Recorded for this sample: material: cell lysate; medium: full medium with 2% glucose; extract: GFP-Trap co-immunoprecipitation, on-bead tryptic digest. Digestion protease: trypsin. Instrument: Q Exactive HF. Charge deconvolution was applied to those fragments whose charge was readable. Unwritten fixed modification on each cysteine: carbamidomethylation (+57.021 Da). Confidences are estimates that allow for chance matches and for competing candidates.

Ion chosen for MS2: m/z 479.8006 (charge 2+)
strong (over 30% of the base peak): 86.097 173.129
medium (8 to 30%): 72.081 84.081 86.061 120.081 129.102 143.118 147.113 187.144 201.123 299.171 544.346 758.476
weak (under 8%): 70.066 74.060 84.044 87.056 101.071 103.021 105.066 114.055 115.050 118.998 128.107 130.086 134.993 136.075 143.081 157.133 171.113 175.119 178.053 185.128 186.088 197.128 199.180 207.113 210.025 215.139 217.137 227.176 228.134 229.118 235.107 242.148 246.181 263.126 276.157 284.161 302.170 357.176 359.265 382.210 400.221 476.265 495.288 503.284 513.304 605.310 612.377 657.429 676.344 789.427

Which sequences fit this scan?
SITLGQLVK (99%)

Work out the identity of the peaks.
147.113 (y(1)), 246.181 (y(2)), 359.265 (y(3)), 544.346 (y(5)), 657.429 (y(6)), 758.476 (y(7)), 201.123 (b(2)), 302.170 (b(3)), 129.102 (y(1)-H2O), 130.086 (y(1)-NH3), 284.161 (b(3)-H2O), 173.129 (a(2)), 143.118 (int(LG-CO)), 171.113 (int(LG)), 186.088 (int(GQ)), 187.144 (int(IT-CO)), 197.128 (int(IT-H2O)), 215.139 (int(IT)), 242.148 (int(QL)), 299.171 (int(LGQ)), 400.221 (int(TLGQ)), 72.081 (V immonium), 74.060 (T immonium), 84.044 (Q-NH3 immonium), 84.081 (K-NH3 immonium), 86.097 (L/I immonium), 101.071 (Q immonium)

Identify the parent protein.
Sorting assembly machinery 50 kDa subunit (SAM50, P53969, Saccharomyces cerevisiae), residues 58 to 66.